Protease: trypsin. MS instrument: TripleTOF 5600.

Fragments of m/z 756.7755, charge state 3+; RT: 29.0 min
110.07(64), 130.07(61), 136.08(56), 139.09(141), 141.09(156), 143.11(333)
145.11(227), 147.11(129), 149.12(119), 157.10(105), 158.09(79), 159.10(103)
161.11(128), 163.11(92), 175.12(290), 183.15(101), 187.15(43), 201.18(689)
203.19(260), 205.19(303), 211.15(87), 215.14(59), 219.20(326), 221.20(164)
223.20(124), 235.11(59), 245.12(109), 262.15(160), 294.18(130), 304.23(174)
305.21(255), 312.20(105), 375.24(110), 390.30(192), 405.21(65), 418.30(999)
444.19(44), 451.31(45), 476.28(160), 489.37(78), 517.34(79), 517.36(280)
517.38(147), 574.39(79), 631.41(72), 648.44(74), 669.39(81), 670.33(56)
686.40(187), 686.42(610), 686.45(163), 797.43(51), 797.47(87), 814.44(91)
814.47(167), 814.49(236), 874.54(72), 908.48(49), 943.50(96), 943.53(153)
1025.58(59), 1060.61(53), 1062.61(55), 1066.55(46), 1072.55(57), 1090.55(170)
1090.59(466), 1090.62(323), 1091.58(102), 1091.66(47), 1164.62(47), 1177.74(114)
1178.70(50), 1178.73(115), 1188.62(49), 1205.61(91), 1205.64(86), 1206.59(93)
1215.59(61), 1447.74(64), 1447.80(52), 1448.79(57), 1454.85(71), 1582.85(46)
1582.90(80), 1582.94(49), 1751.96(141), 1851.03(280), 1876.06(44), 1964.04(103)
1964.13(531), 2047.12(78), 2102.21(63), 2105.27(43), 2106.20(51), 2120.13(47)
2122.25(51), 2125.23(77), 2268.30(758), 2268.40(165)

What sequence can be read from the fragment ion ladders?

The precursor appears at m/z 756.7755 with charge 3+; its neutral mass is 2267.305 Da.

Reading from the C-terminal end, the y series starts at water plus a proton (19.018):
y1 175.12: +156.10 = R
y2 262.15: +87.03 = S
y3 375.24: +113.09 = L/I
y4 476.28: +101.04 = T
y6 686.42: +210.14 = a gap (could be L/I + P, in either order)
y7 814.49: +128.07 = Q
y8 943.53: +129.04 = E
y9 1090.59: +147.06 = F
y10 1205.61: +115.02 = D
y? 1751.96: +546.35 = a gap (could be K(+304.21) + N, in either order)
y? 1851.03: +99.07 = V
From the last y ion up to MH+: 417.28 = L/I with the terminal +304.21

b series from the N-terminal end, starting value H+ (1.007):
b1 418.30: +417.29 = L/I with the terminal +304.21
b2 517.36: +99.06 = V
b3 574.39: +57.03 = G
b4 631.41: +57.02 = G
b6 1178.73: +547.32 = a gap (could be D + K(+304.21), in either order)
b8 1454.85: +276.12 = a gap (could be E + F, in either order)
b9 1582.90: +128.05 = Q

Across the two ladders, b 631.41 to the complement of y 1205.61: 432.30 = K(+304.21)

Result: [iTRAQ8plex]-LVGGK[iTRAQ8plex]DFEQ<210.14>TLSR, incomplete where a mass is shown. L = Leu or Ile.

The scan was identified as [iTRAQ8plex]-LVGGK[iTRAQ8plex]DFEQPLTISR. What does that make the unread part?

Gap 210.14 -> PL (210.137)
The peptide's calculated mass is 2267.310 Da.

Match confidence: 0.99
Assigned peaks:
175.12: y1+
262.15: y2+
375.24: y3+
476.28: y4+
686.42: y6+
814.49: y7+
943.53: y8+
1090.59: y9+
1205.61: y10+
1751.96: y13+
1851.03: y14+
418.30: b1+
517.36: b2+
574.39: b3+
631.41: b4+
1178.73: b6+
1454.85: b8+
1582.90: b9+
158.09: y1-NH3+
245.12: y2-NH3+
669.39: y6-NH3+
797.47: y7-NH3+
1876.06: b12-H2O+
390.30: a1+
489.37: a2+
294.18: int PLT-H2O
312.20: int PLT
305.21: tag ion